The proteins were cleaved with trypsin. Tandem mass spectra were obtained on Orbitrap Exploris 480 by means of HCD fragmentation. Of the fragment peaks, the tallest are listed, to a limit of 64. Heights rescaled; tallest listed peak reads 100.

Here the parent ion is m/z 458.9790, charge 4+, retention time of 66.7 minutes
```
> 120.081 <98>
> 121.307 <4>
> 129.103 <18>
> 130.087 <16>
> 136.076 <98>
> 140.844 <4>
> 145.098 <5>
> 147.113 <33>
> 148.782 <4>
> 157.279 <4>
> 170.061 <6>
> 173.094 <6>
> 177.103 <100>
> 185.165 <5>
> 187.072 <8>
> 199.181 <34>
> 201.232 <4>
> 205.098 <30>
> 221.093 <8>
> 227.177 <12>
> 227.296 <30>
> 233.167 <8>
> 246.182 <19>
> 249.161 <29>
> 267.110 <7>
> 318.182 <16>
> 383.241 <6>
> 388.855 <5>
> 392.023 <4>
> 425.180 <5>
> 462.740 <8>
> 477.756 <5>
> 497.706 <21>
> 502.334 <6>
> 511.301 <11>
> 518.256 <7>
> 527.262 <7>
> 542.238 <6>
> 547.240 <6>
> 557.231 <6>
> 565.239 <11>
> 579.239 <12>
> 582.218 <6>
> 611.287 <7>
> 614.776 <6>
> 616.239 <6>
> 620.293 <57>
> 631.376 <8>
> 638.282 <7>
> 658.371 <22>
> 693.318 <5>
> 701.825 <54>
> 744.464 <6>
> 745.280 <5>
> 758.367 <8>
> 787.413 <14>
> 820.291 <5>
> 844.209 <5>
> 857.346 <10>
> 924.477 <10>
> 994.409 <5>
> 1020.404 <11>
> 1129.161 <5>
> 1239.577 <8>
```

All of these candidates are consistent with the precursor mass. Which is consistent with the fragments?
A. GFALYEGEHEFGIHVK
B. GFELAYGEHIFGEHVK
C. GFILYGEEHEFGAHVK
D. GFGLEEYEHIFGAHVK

Option C: GFILYGEEHEFGAHVK. How many b and y ions match? 4 for A, 5 for B, 15 for C and 6 for D.

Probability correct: 99%
Peak assignments:
m/z 120.081: Imm-F
m/z 129.103: y1-H2O
m/z 130.087: y1-NH3
m/z 136.076: Imm-Y
m/z 147.113: y1
m/z 177.103: a2
m/z 187.072: int(GE)
m/z 199.181: int(IL-CO)
m/z 205.098: b2
m/z 221.093: int(YG)
m/z 227.177: int(IL)
m/z 246.182: y2
m/z 267.110: int(EH)
m/z 318.182: b3
m/z 383.241: y3
m/z 462.740: y8 2+
m/z 511.301: y5
m/z 518.256: y9-H2O 2+
m/z 527.262: y9 2+
m/z 611.287: y11-H2O 2+
m/z 620.293: y11 2+
m/z 658.371: y6
m/z 693.318: y12-NH3 2+
m/z 701.825: y12 2+
m/z 758.367: y13 2+
m/z 787.413: y7
m/z 924.477: y8
m/z 1239.577: y11